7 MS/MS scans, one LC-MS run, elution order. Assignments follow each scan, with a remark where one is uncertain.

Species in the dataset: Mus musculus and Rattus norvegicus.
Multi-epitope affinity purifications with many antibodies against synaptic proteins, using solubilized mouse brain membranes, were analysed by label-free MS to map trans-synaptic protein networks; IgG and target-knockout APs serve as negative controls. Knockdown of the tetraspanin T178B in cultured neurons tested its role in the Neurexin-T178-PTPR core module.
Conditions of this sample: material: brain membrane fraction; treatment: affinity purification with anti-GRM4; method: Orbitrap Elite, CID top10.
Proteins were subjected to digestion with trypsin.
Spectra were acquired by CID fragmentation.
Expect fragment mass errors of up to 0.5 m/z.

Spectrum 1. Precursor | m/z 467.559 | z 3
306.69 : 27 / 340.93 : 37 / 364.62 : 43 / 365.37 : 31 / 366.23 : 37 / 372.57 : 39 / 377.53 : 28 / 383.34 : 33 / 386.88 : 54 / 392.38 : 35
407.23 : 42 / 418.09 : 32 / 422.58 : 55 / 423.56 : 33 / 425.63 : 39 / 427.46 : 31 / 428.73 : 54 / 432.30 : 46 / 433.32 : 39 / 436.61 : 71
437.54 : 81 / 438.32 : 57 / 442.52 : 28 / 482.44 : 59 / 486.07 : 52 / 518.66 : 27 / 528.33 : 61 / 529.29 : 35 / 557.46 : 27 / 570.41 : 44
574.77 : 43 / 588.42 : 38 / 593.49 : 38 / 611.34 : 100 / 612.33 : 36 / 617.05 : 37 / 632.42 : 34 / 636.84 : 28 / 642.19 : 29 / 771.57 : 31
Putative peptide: HN[+0.9840]LYTC[+57.0215]EVVHK (near certain)
Formula: C61H93N17O19S; Precursor neutral mass: 1399.655 Da
Peak assignments: 383.34 [y3+ +VHK], 482.44 [y4+ +V], 611.34 [y5+ +E], 771.57 [y6+ +C[+57.0215]], 436.61 [y7++ +T], 518.66 [y8++ +Y], 574.77 [y9++ +L], 632.42 [y10++ +N[+0.9840]], 366.23 [b3+ +HN[+0.9840]L], 612.33 [y5+ isotope]

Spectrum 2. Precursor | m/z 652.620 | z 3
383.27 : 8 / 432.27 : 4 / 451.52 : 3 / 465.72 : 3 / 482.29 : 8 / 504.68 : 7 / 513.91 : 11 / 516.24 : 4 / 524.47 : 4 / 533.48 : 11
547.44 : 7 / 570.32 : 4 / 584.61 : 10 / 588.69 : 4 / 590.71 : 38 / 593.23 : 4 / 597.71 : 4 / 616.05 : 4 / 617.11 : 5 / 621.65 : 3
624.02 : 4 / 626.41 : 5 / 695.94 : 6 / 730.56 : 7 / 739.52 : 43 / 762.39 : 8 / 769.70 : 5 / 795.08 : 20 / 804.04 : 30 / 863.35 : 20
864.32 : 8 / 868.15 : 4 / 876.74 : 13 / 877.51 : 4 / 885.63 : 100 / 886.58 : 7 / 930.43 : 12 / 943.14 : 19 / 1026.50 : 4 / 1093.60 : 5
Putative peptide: ADYESHNLYTC[+47.9847]EVVHK (very likely)
Formula: C83H122N22O31S; Precursor neutral mass: 1954.838 Da
Peak assignments: 383.27 [y3+ +VHK], 482.29 [y4+ +V], 762.39 [y6+ +C[+47.9847]E], 863.35 [y7+ +T], 432.27 [y7++], 1026.50 [y8+ +Y], 513.91 [y8++], 570.32 [y9++ +L], 695.94 [y11++ +HN], 739.52 [y12++ +S], 804.04 [y13++ +E], 885.63 [y14++ +Y], 590.71 [y14+++], 943.14 [y15++ +D], 930.43 [b8+], 465.72 [b8++], 1093.60 [b9+ +Y], 547.44 [b9++], 597.71 [b10++ +T], 795.08 [y13-H2O++], 876.74 [y14-H2O++ or y14-NH3++], 864.32 [y7+ isotope]

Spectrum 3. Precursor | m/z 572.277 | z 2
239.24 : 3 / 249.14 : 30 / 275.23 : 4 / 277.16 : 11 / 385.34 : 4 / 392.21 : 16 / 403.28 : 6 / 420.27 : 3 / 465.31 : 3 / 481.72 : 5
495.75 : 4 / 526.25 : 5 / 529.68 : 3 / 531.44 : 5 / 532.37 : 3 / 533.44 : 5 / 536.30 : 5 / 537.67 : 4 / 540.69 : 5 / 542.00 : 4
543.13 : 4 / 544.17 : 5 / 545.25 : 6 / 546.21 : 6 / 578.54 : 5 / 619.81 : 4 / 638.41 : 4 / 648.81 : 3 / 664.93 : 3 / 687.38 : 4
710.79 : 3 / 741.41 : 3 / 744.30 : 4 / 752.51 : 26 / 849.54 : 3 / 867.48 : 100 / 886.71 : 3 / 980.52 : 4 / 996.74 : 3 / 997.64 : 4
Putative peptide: YLN[+0.9840]WYQQK (near certain)
Formula: C55H74N12O15; Precursor neutral mass: 1142.539 Da
Peak assignments: 275.23 [y2+ +QK], 403.28 [y3+ +Q], 752.51 [y5+ +WY], 867.48 [y6+ +N[+0.9840]], 277.16 [b2+ +YL], 392.21 [b3+ +N[+0.9840]], 741.41 [b5+ +WY], 997.64 [b7+ +QQ], 385.34 [y3-H2O+], 249.14 [a2+]

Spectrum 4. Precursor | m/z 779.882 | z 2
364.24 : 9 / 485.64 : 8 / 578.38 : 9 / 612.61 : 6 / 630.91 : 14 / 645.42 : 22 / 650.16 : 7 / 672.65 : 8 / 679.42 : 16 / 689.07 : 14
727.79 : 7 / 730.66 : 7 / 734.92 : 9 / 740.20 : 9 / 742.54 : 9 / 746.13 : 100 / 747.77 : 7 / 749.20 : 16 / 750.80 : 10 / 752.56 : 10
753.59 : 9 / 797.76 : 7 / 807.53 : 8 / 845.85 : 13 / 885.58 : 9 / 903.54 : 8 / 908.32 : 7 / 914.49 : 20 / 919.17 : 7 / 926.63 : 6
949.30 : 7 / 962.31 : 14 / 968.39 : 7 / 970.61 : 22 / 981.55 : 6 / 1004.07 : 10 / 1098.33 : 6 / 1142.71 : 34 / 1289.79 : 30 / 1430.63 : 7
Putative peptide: [+27.9949]-QIFGDYKTTIC[+57.0215]GK (very likely)
Formula: C69H107N17O22S; Precursor neutral mass: 1557.749 Da
Peak assignments: 364.24 [y3+ +C[+57.0215]GK], 578.38 [y5+ +TI], 679.42 [y6+ +T], 807.53 [y7+ +K], 970.61 [y8+ +Y], 1142.71 [y10+ +GD], 1289.79 [y11+ +F], 645.42 [y11++], 752.56 [b6+], 981.55 [b8+ +KT]

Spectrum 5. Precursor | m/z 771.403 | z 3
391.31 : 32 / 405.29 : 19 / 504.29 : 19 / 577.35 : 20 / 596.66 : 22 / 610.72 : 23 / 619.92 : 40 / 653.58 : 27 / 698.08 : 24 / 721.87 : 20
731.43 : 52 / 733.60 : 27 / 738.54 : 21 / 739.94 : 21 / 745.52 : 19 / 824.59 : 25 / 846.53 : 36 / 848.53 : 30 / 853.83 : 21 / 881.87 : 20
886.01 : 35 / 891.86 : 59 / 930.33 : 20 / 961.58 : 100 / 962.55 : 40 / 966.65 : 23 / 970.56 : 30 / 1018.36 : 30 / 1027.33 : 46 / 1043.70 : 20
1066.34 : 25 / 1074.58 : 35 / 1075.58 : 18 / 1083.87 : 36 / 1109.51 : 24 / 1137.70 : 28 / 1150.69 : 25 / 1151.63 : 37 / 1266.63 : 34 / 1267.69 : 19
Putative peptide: unidentified
Precursor neutral mass: 2311.187 Da

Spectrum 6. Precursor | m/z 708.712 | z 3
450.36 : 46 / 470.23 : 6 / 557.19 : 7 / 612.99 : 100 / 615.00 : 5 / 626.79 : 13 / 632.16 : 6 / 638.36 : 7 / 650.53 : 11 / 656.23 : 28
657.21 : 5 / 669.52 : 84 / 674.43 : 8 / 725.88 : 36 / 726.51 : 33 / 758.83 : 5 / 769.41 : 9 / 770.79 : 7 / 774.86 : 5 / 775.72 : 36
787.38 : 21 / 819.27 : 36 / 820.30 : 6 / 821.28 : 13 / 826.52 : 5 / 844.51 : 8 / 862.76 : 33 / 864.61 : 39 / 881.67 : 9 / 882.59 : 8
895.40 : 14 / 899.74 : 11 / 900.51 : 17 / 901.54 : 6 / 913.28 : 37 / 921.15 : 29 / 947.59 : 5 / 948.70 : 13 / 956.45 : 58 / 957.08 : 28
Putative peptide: [+27.9949]-EAATSSVLLPLDPGDRVSLR (long shot)
Precursor neutral mass: 2123.114 Da
Peak assignments: 899.74 [y8+], 450.36 [y8++], 612.99 [y11++ +PLD], 669.52 [y12++ +L], 725.88 [y13++ +L], 775.72 [y14++ +V], 819.27 [y15++ +S], 862.76 [y16++ +S], 913.28 [y17++ +T], 948.70 [y18++ +A], 674.43 [b7+], 787.38 [b8+ +L], 900.51 [b9+ +L], 470.23 [b5-H2O+], 557.19 [b6-H2O+], 656.23 [b7-H2O+], 769.41 [b8-H2O+], 657.21 [b7-H2O+ isotope], 901.54 [b9+ isotope]

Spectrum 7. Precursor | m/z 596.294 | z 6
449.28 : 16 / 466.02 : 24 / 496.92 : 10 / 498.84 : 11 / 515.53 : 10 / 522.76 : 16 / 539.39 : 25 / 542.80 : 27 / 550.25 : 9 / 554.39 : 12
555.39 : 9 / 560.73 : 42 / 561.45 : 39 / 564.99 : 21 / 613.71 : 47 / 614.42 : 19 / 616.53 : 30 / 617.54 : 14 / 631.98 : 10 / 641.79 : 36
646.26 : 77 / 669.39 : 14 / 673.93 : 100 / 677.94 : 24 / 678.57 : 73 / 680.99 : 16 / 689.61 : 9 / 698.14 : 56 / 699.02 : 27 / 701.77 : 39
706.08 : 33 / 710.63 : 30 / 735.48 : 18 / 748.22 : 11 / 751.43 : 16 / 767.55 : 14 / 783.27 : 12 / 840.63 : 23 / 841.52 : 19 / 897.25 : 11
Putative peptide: IGQDSAYEQEGKVQFVIDAVYAMGHALHAMHR picked at isotope +1 (very likely)
Formula: C157H239N45O47S2; Precursor neutral mass: 3571.720 Da (M+1 peak)
Peak assignments: 616.53 [y11++], 897.25 [y16++], 735.48 [b7+], 767.55 [b14++]